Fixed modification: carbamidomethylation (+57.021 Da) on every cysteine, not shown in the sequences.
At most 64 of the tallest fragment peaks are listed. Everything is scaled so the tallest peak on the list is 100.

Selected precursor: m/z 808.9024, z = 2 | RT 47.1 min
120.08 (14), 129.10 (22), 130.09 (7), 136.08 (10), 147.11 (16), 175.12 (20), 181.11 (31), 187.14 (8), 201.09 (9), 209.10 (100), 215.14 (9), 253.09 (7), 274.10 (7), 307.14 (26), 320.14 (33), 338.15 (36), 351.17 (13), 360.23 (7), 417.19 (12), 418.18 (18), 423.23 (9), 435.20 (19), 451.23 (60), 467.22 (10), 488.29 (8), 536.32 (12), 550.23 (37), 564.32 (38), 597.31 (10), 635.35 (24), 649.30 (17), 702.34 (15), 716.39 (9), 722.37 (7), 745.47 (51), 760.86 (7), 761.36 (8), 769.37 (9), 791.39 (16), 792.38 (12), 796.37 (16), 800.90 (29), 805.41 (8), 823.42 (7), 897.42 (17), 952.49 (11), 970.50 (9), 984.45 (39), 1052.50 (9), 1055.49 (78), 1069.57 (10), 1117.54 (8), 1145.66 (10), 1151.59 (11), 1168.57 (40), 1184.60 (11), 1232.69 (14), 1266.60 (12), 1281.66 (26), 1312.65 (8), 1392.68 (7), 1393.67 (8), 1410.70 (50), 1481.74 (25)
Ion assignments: 175.12 (y1+ +R), 215.14 (b2+ +LT), 467.22 (b4+ +HD), 187.14 (a2+), 136.08 (imm. Y)
Ranking: {"LTHDVELNLDYER": 0.55, "SRQQAMHIASSLCK": 0.10}
More than one peptide fits the precursor and some of the fragments.
Measured neutral mass: 1615.790 Da

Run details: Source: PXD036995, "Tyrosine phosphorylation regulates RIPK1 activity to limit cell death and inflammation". The sample under study is from Homo sapiens. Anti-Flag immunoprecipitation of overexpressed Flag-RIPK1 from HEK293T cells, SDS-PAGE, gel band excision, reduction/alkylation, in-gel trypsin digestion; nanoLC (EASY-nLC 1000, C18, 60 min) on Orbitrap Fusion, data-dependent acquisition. Proteins were proteolysed with trypsin. Fragmentation by HCD; spectra measured on Orbitrap Fusion.